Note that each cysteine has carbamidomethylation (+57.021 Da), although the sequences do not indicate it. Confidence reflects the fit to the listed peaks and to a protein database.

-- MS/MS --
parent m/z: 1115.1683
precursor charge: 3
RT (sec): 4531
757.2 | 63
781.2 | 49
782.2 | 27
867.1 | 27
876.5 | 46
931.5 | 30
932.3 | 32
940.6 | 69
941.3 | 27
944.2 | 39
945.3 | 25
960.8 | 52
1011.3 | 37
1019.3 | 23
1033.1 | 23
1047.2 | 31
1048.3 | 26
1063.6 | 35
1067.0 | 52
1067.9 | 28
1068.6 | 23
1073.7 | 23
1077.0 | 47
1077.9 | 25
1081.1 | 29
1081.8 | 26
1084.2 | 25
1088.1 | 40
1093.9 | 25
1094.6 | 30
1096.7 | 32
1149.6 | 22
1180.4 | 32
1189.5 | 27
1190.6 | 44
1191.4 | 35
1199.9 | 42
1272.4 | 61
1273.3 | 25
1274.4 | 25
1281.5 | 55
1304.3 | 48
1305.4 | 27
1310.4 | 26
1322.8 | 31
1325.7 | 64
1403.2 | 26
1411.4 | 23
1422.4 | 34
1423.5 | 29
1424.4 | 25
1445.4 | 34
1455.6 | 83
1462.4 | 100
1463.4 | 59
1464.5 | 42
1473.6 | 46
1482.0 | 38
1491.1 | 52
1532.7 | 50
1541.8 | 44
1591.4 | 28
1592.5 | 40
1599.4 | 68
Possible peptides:
#1 FSFHDNTAFLEISQ[Deamidated]LEGTDSGTYTCSATNK picked at isotope +1 (confidence 50%)
#2 FSFHDNTAFLEISQLEGTDSGTYTCSATN[Deamidated]K picked at isotope +1 (confidence 25%)
#3 FSFHDN[Deamidated]TAFLEISQLEGTDSGTYTCSATN[Deamidated]K (confidence 10%)
Measured neutral mass: 3342.483 Da (M+1 peak)
Annotated peaks (top candidate): 1462.4: y14 | 1455.6: b26++ | 1463.4: y14 iso1 | 1281.5: b23++ | 960.8: y18++ | 1491.1: b27++ | 781.2: y7 | 1304.3: y12 | 876.5: b15++ | 1541.8: b28++ | 1199.9: b22++ | 944.2: y8 | 1422.4: b12 | 1180.4: b10 | 1423.5: b12 iso1 | 1591.4: y15 | 1305.4: y12 iso1 | 1189.5: y11 | 941.3: b16++ | 782.2: y7 iso1 | 1081.8: y20++ | 1084.2: y10-H2O | 945.3: y8 iso1 | 1068.6: b19-H2O++ | 1149.6: b21++

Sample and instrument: The protease here was trypsin. MS2 fragmentation method: CID. Low-resolution MS/MS; allow 0.5 m/z on fragment masses.